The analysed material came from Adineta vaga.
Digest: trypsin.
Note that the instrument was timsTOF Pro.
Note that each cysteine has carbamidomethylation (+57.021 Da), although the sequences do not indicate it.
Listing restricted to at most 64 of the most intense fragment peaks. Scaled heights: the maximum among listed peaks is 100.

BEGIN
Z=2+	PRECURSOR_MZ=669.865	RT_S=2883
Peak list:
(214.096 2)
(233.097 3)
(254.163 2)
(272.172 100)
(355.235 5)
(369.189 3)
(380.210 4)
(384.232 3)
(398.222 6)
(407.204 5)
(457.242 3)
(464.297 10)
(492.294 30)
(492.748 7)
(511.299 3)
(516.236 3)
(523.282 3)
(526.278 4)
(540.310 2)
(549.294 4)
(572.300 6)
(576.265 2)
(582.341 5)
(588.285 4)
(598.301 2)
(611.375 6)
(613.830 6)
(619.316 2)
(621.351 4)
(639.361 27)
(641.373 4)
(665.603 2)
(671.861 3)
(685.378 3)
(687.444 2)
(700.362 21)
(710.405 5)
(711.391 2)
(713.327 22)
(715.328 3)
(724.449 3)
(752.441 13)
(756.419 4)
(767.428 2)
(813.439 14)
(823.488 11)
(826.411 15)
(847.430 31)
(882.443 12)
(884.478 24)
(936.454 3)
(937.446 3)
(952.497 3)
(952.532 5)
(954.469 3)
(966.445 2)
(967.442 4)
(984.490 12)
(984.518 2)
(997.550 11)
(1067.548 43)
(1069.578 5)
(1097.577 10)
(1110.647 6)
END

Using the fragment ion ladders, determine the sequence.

The precursor appears at m/z 669.865 with charge 2+; its neutral mass is 1337.715 Da.

Series: y; read from: C-terminus; start: water plus a proton (19.018):
y2 272.172: +253.154 = possibly P + R
y4 516.236: +244.064 = possibly D + E
y6 700.362: +184.126 = possibly A + L/I
y7 847.430: +147.068 = F
y8 984.490: +137.060 = H
y9 1097.577: +113.087 = L/I
MH+ - last y ion: 241.15 = possibly L/I + Q

Here is the b series, read from the N-terminus and starting from a proton (1.007):
b 355.235: +354.228 = unidentified residues
b 492.294: +137.059 = H
b 639.361: +147.067 = F
b 752.441: +113.080 = L/I
b 823.488: +71.047 = A
b 952.532: +129.044 = E
b 1067.548: +115.016 = D
How far from the last b ion to MH+ minus water? 253.16 = possibly P + R

So far the sequence reads [gap 241.15]LHFLAED[gap 253.154], with masses in place of the unread parts. L stands for leucine or isoleucine, which have the same mass.

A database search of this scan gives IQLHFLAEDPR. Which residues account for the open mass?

241.15 = IQ (calculated 241.143)
253.154 = PR (calculated 253.154)
Total: 1337.709 Da calculated, 1337.715 Da from the precursor.

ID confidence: 0.99
Marked peaks: 254.163 = y2-18, 272.172 = y2, 355.235 = b3, 369.189 = y3-18, 464.297 = a4, 492.294 = b4, 492.748 = y8^2, 511.299 = int. LHFL, 516.236 = y4, 526.278 = int. QLHF, 549.294 = y9^2, 621.351 = b5-18, 639.361 = b5, 700.362 = y6, 724.449 = a6, 752.441 = b6, 823.488 = b7, 847.430 = y7, 952.532 = b8, 984.490 = y8, 1067.548 = b9, 1097.577 = y9